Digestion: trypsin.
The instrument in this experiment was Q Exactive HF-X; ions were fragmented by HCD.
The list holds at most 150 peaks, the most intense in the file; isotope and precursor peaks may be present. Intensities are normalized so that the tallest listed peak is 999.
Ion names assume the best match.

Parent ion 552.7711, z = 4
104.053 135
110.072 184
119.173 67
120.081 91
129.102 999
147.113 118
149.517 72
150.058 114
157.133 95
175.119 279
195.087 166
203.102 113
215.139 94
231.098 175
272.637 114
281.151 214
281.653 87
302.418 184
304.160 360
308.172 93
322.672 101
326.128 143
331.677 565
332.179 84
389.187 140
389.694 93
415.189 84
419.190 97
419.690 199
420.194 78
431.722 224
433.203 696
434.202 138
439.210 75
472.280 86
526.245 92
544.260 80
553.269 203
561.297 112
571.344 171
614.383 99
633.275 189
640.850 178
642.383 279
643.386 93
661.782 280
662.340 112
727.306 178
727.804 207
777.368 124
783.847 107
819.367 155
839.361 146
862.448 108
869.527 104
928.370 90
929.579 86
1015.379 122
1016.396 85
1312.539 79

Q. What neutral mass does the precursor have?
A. 2207.055 Da [(m/z − 1.00728) × 4].

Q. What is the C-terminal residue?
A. Arginine, i.e. R.

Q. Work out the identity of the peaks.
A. 175.119 is y1; 304.160 is y2; 433.203 is y3; 561.297 is y4; 281.151 is y4^2; 662.340 is y5; 331.677 is y5^2; 777.368 is y6; 389.187 is y6^2; 928.370 is y7; 633.275 is y10^2; 661.782 is y11^2; 727.306 is y12^2; 783.847 is y13^2; 819.367 is y14^2; 472.280 is b4; 571.344 is b5; 642.383 is b6; 640.850 is b12^2; 415.189 is y3-H2O; 272.637 is y4-NH3^2; 322.672 is y5-H2O^2; 614.383 is a6; 195.087 is int. GH; 203.102 is int. TE-CO; 215.139 is int. IT; 231.098 is int. TE; 308.172 is int. GHL; 326.128 is int. MGH; 439.210 is int. LMGH; 104.053 is M immonium; 110.072 is H immonium; 281.653 is y4^2 M+1; 332.179 is y5^2 M+1; 434.202 is y3 M+1; 643.386 is b6 M+1; 727.804 is y12^2 M+1

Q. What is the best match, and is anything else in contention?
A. KITEVALMGHLSC(triox)DTKEER
Match confidence: 90%
Not ruled out: none in contention

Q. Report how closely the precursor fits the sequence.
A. Expected m/z 552.7713; deviation -0.4 ppm.

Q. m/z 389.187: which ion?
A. m/z 389.187 corresponds to y6^2, i.e. the last 6 residues (DTKEER), charge 2+.

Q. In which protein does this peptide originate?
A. Apolipoprotein B-100 (APOB, P04114), residues 1100 to 1118.

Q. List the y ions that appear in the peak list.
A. y1, y2, y3, y4, y5, y6, y7, y10, y11, y12, y13 and y14.